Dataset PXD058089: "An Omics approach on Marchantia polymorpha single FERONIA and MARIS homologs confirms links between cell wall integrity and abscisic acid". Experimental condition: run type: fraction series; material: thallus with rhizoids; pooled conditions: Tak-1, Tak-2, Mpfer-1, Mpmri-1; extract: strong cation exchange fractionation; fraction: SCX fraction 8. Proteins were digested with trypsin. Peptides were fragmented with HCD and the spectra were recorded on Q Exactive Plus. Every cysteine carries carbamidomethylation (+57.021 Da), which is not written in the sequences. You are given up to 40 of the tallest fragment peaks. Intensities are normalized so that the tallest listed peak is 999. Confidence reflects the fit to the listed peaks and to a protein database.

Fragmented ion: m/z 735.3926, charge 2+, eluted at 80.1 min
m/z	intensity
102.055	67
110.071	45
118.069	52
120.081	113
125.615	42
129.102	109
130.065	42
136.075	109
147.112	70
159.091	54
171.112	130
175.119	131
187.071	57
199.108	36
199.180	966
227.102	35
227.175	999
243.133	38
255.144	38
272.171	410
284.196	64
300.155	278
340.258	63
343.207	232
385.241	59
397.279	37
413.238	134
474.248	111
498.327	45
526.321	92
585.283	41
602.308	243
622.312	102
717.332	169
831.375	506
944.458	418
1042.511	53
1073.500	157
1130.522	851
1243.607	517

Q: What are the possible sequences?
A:
1. LLLGELNDQMAPR, 99%

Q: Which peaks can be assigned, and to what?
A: 102.055: imm(E), 171.112: int. LG, 175.119: y1, 187.071: int. GE, 199.180: a2, 227.175: b2, 243.133: int. EL, 255.144: y2-NH3, 272.171: y2, 284.196: int. LLG, 300.155: int. LGE, 340.258: b3, 343.207: y3, 397.279: b4, 413.238: int. LLGE, 474.248: y4, 498.327: a5, 526.321: b5, 585.283: y5-NH3, 602.308: y5, 622.312: y11++, 717.332: y6, 831.375: y7, 944.458: y8, 1073.500: y9, 1130.522: y10, 1243.607: y11

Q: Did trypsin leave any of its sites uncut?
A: Count: 0.

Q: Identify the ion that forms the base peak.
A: Peak at m/z 227.175, assigned b2: the first 2 residues (LL), charge 1+.

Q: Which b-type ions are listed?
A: b2, b3, b4 and b5.